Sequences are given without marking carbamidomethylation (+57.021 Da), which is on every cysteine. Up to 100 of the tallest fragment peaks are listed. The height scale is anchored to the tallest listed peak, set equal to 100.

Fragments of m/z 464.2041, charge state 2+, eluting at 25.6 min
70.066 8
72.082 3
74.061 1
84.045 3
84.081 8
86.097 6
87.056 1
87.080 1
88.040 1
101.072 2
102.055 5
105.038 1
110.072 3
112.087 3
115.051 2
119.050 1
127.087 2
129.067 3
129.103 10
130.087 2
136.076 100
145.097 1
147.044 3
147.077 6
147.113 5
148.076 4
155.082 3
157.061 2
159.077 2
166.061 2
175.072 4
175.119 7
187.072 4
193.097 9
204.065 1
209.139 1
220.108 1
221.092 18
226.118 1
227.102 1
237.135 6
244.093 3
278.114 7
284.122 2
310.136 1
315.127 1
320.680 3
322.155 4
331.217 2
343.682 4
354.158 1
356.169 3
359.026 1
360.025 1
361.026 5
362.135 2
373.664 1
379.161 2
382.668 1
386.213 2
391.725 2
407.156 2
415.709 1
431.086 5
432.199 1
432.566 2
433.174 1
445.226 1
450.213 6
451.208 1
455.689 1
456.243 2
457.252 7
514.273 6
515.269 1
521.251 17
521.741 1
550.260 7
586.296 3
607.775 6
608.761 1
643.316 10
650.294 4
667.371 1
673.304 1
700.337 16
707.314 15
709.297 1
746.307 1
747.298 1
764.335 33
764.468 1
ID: YGGEAQM(ox)R
Confidence: 99%
Mass error: +2.2 ppm
Explained intensity: 64%
Bonds covered: 7 of 7
Protein match: Nuclear pore complex protein Nup155 (NUP155, O75694)
Location: 576-583
Annotation: immonium Y (136.076); y7 (764.335); b2 (221.092); y4 (521.251); y7-64 (700.337); y6 (707.314); y6-64 (643.316); a2 (193.097); y4-64 (457.252); b3 (278.114); y1 (175.119); y3 (450.213); immonium E (102.055); int. GE (187.072); y2 (322.155); y5 (650.294); immonium E-18 (84.045); y5-64 (586.296); int. GGE (244.093); immonium R-17 (112.087); b4 (407.156); a4 (379.161); immonium Q (101.072); y3-64 (386.213); int. GE-28 (159.077); int. GG (115.051); y7^2 (382.668); parent-17^2 (455.689); int. GG-28 (87.056); y6^2 (354.158); y7-18^2 (373.664)

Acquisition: In terms of species, the sample is from Homo sapiens. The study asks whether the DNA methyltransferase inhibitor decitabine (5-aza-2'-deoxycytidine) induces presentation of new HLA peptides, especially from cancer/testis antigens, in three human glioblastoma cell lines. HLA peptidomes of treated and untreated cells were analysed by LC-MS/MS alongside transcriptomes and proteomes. Conditions of this sample: material: glioblastoma cell line cells. Frag. method: HCD.